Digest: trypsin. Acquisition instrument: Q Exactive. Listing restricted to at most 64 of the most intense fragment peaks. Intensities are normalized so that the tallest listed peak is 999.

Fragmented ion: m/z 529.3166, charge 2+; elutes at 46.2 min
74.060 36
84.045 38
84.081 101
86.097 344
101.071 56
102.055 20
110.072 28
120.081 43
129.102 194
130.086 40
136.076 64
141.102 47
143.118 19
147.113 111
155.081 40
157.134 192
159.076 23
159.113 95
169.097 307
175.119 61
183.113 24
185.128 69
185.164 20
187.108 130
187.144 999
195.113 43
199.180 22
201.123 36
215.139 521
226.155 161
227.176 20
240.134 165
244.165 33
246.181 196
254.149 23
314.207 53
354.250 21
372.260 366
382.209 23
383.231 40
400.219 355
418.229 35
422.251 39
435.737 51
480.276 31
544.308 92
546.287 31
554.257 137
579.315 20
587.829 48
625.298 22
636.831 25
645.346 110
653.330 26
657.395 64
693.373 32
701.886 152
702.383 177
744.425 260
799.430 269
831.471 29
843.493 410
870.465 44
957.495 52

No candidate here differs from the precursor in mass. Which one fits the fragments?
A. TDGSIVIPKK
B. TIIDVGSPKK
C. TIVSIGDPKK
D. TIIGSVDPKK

TIVSIGDPKK, listed as C.

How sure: confident, 99%
Labelled peaks: 147.113 [y1 +K], 372.260 [y3 +PK], 544.308 [y5 +GD], 657.395 [y6 +I], 744.425 [y7 +S], 843.493 [y8 +V], 422.251 [y8^2], 215.139 [b2 +TI], 314.207 [b3 +V], 129.102 [y1-H2O], 130.086 [y1-NH3], 354.250 [y3-H2O], 383.231 [b4-H2O], 74.060 [a1], 187.144 [a2], 183.113 [internal SI-H2O], 201.123 [internal SI], 226.155 [internal PK], 84.081 [imm(K-NH3)], 86.097 [imm(L/I)]
Probably mixed in: VSAPGVQGDVK, 2+, precursor 528.79. Ions: 187.108 [b2], 246.181 [y2], 418.229 [y4], 546.287 [y5], 702.383 [y7], 799.430 [y8], 870.465 [y9], 957.495 [y10]